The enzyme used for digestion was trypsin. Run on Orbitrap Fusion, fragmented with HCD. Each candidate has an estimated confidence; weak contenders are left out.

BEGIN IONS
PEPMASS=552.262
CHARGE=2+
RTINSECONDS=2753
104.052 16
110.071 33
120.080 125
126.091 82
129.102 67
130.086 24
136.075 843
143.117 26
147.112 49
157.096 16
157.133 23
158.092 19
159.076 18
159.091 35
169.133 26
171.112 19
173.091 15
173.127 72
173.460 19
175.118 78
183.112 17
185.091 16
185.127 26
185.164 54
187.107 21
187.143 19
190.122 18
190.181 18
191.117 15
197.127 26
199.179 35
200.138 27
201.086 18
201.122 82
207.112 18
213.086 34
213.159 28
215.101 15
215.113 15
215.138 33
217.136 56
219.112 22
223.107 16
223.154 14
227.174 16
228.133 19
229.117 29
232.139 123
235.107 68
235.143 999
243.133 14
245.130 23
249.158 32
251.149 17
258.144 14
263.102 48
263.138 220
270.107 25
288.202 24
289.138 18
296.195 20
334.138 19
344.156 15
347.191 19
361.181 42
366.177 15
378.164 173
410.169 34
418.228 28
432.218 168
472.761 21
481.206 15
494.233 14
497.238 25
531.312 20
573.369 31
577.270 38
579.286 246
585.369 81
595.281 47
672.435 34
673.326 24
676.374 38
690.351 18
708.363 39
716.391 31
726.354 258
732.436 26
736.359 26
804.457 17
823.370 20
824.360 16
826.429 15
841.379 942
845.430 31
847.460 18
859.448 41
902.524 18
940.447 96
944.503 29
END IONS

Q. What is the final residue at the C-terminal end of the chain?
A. R (arginine).

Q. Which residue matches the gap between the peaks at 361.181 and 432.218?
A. That is a gap of 71.037, so it matches alanine (A) (residue mass 71.037).

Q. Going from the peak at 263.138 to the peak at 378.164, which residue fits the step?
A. The distance between the peaks is 115.026, which fits the residue mass of aspartate (D), 115.027.

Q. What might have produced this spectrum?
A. YVDFFAEGR, 99%

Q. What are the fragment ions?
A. 175.118 is y(1)+, 232.139 is y(2)+, 361.181 is y(3)+, 432.218 is y(4)+, 579.286 is y(5)+, 726.354 is y(6)+, 841.379 is y(7)+, 940.447 is y(8)+, 263.138 is b(2)+, 378.164 is b(3)+, 158.092 is y(1)-NH3+, 215.113 is y(2)-NH3+, 344.156 is y(3)-NH3+, 823.370 is y(7)-H2O+, 824.360 is y(7)-NH3+, 245.130 is b(2)-H2O+, 235.143 is a(2)+, 173.091 is AE-CO internal, 187.107 is VD-CO internal, 191.117 is FA-CO internal, 201.086 is AE internal, 215.101 is VD internal, 219.112 is FA internal, 235.107 is DF-CO internal, 263.102 is DF internal, 366.177 is FFA internal, 410.169 is DFF internal, 481.206 is DFFA internal, 120.080 is imm. F, 136.075 is imm. Y